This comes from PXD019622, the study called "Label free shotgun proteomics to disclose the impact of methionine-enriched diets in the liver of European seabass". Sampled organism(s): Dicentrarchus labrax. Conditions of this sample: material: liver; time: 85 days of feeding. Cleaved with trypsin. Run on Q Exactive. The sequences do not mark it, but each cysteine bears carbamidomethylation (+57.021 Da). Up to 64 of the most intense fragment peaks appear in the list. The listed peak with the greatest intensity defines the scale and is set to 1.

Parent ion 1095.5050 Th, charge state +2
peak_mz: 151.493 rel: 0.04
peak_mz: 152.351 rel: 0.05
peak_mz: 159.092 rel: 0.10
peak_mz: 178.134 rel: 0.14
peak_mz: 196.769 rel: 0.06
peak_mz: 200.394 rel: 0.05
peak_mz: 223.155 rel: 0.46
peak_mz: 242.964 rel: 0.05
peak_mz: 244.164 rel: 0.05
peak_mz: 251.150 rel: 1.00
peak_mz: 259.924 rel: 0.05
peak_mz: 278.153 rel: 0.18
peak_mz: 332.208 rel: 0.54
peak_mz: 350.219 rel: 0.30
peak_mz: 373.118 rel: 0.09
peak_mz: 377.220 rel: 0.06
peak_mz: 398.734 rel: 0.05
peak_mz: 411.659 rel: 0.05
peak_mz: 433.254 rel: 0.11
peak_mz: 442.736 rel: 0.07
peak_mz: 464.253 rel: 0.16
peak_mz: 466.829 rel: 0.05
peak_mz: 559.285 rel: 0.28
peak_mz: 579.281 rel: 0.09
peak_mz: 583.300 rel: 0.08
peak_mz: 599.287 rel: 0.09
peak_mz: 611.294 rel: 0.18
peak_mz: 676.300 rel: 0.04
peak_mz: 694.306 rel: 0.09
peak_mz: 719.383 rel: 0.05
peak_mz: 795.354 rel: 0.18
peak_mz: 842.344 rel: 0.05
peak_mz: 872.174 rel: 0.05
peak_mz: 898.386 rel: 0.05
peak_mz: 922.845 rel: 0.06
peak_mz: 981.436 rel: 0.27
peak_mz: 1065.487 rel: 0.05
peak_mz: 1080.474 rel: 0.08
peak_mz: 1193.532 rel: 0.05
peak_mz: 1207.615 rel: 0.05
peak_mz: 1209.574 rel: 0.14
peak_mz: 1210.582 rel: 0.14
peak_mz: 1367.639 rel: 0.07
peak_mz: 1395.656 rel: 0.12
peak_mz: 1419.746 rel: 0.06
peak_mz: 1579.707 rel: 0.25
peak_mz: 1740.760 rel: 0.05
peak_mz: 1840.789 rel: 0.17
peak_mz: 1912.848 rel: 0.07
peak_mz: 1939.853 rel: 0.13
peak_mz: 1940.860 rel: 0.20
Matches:
* HLVTCPDCLLWTDDSVMK - 99%
Modified residues: only the fixed ones; Formula: C94H148N24O30S3; Explained intensity: 79%; Bonds covered: 12 of 17; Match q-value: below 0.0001; Protein match: Apolipoprotein M (A0A8P4KDX2); Protein positions: 105-122; Protein's organism: Dicentrarchus labrax; Stretches of unproven order: H1-L2, T4-C5, P6-D7, M17-K18
Fragment annotation: 159.092: imm. W | 223.155: a2+ | 251.150: b2+ | 278.153: y2+ | 332.208: b3-H2O+ | 350.219: b3+ | 373.118: int(CPD) | 377.220: y3+ | 433.254: b4-H2O+ | 464.253: y4+ | 579.281: y5+ | 583.300: a5+ | 599.287: int(PDCLL) | 611.294: b5+ | 676.300: y6-H2O+ | 694.306: y6+ | 795.354: y7+ | 898.386: b15-H2O++ | 981.436: y8+ | 1207.615: y10+ | 1209.574: b10+ | 1210.582: b10+ M+1 | 1367.639: y11+ | 1395.656: b11+ | 1579.707: y13+ | 1840.789: y15+ | 1912.848: b16+ | 1939.853: y16+ | 1940.860: y16+ M+1